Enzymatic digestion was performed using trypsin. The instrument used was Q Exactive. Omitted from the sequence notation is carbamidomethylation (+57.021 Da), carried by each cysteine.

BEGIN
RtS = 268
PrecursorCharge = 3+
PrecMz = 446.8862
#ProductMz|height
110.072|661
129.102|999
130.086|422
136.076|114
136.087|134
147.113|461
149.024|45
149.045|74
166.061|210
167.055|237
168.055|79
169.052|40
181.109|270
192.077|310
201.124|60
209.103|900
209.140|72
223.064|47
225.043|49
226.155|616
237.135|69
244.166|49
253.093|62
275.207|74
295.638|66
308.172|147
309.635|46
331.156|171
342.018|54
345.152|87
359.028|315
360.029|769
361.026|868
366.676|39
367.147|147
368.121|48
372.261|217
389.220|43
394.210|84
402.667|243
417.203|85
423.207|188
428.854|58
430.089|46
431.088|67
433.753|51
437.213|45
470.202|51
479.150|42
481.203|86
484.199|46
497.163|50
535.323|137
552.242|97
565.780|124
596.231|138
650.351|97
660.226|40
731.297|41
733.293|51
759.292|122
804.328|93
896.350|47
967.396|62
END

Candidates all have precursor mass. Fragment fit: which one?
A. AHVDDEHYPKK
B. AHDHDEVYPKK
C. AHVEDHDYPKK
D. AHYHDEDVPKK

Which one? C, AHVEDHDYPKK. Matched b and y ion counts: 12 for A, 10 for B, 16 for C and 7 for D.

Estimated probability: 99%
Peak labels:
m/z 147.113: y1
m/z 275.207: y2
m/z 372.261: y3
m/z 535.323: y4
m/z 650.351: y5
m/z 394.210: y6++
m/z 565.780: y9++
m/z 423.207: y10+++
m/z 209.103: b2
m/z 308.172: b3
m/z 437.213: b4
m/z 552.242: b5
m/z 345.152: b6++
m/z 804.328: b7
m/z 402.667: b7++
m/z 967.396: b8
m/z 484.199: b8++
m/z 129.102: y1-H2O
m/z 130.086: y1-NH3
m/z 181.109: a2
m/z 368.121: int DHD
m/z 389.220: int YPK
m/z 481.203: int HVED
m/z 497.163: int EDHD
m/z 110.072: Imm-H
m/z 136.076: Imm-Y